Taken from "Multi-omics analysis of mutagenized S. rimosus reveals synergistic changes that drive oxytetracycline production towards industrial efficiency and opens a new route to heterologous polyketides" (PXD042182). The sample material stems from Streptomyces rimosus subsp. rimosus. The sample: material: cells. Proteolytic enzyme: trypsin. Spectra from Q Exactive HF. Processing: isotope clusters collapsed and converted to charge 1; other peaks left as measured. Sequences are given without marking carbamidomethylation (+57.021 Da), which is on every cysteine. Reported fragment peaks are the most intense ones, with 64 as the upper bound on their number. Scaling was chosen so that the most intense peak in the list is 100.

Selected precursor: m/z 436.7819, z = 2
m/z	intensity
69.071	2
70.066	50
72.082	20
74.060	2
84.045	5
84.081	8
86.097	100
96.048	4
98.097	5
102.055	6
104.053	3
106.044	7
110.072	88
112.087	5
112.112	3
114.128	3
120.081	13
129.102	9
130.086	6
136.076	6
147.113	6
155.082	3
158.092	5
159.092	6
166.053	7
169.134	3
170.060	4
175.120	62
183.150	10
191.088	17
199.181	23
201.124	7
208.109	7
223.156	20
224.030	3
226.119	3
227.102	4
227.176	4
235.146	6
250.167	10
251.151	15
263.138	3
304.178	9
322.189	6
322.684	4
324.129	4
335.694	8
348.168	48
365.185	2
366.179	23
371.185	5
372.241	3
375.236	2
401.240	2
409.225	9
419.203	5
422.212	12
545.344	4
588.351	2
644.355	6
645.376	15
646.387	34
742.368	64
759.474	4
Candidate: ILTGLSIR
Probability: 0.95
Theoretical neutral mass: 871.5491 Da
Matched intensity: 29%
Bonds covered: 5 of 7
Protein match: DNA ligase (ligA, A0ABY3YZN0)
Position in protein: 564-571
Observed mass: 871.549 Da
Order not shown by the fragments: G4-L5, S6-I7
Fragment annotation: {"86.097": "L/I immonium", "175.120": "y1", "646.387": "y6", "199.181": "a2", "158.092": "y1-NH3", "112.087": "R-NH3 immonium", "227.176": "b2", "545.344": "y5", "759.474": "y7", "375.236": "y3", "74.060": "T immonium"}